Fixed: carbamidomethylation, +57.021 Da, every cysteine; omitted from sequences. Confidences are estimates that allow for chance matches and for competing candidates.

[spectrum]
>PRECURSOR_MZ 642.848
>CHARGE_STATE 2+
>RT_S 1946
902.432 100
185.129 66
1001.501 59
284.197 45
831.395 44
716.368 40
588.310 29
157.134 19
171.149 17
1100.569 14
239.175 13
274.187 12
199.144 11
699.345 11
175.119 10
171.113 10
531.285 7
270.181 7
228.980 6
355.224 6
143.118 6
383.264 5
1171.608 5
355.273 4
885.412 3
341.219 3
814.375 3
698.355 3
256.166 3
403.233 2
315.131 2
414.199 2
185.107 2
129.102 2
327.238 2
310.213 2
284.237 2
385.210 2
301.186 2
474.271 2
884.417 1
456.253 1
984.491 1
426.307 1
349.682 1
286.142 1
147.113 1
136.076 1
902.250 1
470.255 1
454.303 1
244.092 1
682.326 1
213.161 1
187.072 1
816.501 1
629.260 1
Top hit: LAVVADQGGAEVR
Chance of being right: 99%
Other contenders: none in contention
Intensity explained: 91%
Observed mass: 1283.681 Da
Stretches of unproven order: none
Labelled peaks:
int. AV-CO: 143.118
a(2): 157.134
int. AV: 171.113
int. VV-CO: 171.149
y(1): 175.119
b(2): 185.129
int. AD: 187.072
int. VV: 199.144
int. DQ: 244.092
int. AVV: 270.181
y(2): 274.187
b(3): 284.197
y(6)-NH3(2+): 286.142
int. ADQ: 315.131
int. AVVA: 341.219
y(7)-H2O(2+): 349.682
a(4): 355.273
b(4): 383.264
int. VVAD: 385.210
y(3): 403.233
int. VADQ: 414.199
a(5): 426.307
b(5): 454.303
y(4)-H2O: 456.253
y(4): 474.271
y(5): 531.285
y(6): 588.310
y(7)-H2O: 698.355
y(7)-NH3: 699.345
y(7): 716.368
y(8)-NH3: 814.375
y(8): 831.395
y(9)-H2O: 884.417
y(9)-NH3: 885.412
y(9): 902.432
y(10): 1001.501
y(11): 1100.569
y(12): 1171.608

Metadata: Experimental condition: organism: Metallosphaera javensis and Candidatus Micrarchaeota ARM-1; material: whole cells; treatment: co-culture with symbiont ARM-1. Cleaved with trypsin. The measurements used Orbitrap Exploris 480 as the mass spectrometer and HCD for fragmentation.